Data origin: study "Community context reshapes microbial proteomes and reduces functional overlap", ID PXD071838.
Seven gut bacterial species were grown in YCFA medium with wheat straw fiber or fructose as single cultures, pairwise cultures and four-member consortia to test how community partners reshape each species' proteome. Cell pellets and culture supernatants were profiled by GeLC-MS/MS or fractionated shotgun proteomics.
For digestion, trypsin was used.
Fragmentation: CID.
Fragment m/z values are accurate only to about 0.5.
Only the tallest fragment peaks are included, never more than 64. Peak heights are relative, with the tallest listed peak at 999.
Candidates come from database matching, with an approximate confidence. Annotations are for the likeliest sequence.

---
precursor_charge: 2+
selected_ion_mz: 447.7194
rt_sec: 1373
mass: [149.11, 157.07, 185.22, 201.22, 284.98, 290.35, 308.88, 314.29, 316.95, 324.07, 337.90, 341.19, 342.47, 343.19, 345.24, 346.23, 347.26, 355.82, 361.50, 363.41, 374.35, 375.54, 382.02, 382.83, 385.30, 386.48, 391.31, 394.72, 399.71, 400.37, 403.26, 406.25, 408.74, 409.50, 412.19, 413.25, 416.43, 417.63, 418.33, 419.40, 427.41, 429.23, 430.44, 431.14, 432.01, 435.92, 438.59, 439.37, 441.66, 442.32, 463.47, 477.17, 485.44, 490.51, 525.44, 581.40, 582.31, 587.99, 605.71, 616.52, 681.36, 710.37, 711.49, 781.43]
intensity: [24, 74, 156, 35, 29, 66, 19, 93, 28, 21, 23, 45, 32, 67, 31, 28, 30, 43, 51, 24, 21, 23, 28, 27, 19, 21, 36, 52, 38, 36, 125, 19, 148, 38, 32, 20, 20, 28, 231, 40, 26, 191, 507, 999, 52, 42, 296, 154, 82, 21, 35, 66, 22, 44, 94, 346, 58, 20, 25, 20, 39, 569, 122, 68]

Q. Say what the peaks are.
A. 290.35 (y2), 418.33 (y4), 581.40 (y5), 710.37 (y6), 781.43 (y7), 185.22 (b2), 314.29 (b3), 400.37 (y4-H2O), 438.59 (precursor-H2O^2+), 419.40 (y4 M+1), 582.31 (y5 M+1), 711.49 (y6 M+1)

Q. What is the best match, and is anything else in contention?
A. LAEYGADR [very high]

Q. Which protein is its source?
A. Electron transfer flavoprotein alpha subunit (SAMN02745229_03518, A0A1M6DFY9, Butyrivibrio fibrisolvens), residues 59 to 66 (other genes whose proteins hold it: 1).

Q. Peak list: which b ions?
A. b2 and b3.

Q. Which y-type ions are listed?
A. y2, y4, y5, y6 and y7.

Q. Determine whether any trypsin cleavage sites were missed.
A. None present.